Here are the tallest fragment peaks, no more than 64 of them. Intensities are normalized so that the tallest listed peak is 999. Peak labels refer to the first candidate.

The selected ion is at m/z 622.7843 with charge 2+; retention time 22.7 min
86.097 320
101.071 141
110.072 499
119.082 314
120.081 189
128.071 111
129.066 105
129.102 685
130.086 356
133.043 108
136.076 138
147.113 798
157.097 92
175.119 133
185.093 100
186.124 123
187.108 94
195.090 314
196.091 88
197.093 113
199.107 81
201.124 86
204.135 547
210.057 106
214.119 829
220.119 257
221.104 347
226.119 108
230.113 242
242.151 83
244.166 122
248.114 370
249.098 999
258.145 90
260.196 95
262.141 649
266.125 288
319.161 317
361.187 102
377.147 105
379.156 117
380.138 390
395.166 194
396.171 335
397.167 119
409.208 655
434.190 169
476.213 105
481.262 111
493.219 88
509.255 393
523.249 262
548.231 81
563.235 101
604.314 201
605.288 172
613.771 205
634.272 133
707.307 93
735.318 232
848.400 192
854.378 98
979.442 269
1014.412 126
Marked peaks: y1 +K at 147.11; y2 +G at 204.14; y3 +D at 319.16; y4 +D at 434.19; y5 +E at 563.24; y6 +A at 634.27; y7 +T at 735.32; y8 +L at 848.40; y9 +M at 979.44; b2 +QH at 266.13; b3 +M at 397.17; y1-18 at 129.10; y1-17 at 130.09; y2-18 at 186.12; y2-17 at 187.11; b2-18 at 248.11; b2-17 at 249.10; b3-18 at 379.16; b3-17 at 380.14; b4-17 at 493.22; a1 at 101.07; parent-18^2+ at 613.77; immonium L/I at 86.10; immonium H at 110.07
Proposed sequence: QHMLTAEDDGK
Assignment confidence: 0.99
Mods: none
Elemental formula: C50H81N15O20S
Precursor mass error: +3.0 ppm
Matched intensity: 49%
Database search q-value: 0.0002
Organism: Caenorhabditis elegans
Order not shown by the fragments: Q1-H2

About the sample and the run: The study's record names Caenorhabditis elegans and Homo sapiens. The protease used was trypsin. Instrument = Q Exactive HF; fragmentation = HCD.